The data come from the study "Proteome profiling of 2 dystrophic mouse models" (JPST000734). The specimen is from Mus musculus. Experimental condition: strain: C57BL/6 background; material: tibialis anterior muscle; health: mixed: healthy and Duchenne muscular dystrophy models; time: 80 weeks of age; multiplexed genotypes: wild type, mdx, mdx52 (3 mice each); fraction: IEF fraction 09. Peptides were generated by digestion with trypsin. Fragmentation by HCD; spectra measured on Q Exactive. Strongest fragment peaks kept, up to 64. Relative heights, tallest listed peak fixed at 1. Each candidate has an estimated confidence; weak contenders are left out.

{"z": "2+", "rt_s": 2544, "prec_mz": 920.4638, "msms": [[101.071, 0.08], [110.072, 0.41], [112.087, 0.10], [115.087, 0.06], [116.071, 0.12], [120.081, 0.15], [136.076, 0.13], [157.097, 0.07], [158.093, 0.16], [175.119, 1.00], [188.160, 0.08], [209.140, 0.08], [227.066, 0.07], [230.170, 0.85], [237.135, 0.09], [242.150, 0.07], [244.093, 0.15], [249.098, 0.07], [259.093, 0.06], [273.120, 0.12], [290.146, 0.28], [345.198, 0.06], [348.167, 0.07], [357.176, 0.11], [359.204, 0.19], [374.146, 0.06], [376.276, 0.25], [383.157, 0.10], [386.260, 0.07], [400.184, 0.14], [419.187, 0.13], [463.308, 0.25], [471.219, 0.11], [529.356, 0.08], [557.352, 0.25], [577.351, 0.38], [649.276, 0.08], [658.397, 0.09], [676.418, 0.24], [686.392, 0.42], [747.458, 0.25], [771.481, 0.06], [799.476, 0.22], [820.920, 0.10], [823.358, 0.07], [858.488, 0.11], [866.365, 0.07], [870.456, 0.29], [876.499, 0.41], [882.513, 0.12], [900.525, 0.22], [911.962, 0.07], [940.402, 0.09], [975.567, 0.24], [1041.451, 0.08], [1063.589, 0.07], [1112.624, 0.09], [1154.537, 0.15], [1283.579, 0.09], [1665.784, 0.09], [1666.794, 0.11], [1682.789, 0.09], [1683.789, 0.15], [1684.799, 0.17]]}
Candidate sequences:
#1 [TMT6plex]-VK[Succinyl]ELTYQTEEDR	0.90
Mods: a TMT 6/10/11-plex tag on the N-terminus and succinylation on K2
Precursor error: +1.6 ppm
Explained intensity: 45%
Backbone bonds with an ion: 9 of 11
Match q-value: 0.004
Neutral mass: 1838.913 Da
Order not shown by the fragments: V1-K2, T8-E9
Assigned peaks: 175.119: y1, 290.146: y2, 419.187: y3, 649.276: y5, 940.402: y7, 1041.451: y8, 1154.537: y9, 1283.579: y10, 557.352: b2, 686.392: b3, 799.476: b4, 900.525: b5, 1063.589: b6, 158.093: y1-NH3, 273.120: y2-NH3, 882.513: b5-H2O, 529.356: a2, 658.397: a3, 771.481: a4, 101.071: imm. Q, 112.087: imm. R-NH3, 136.076: imm. Y, 230.170: intact tag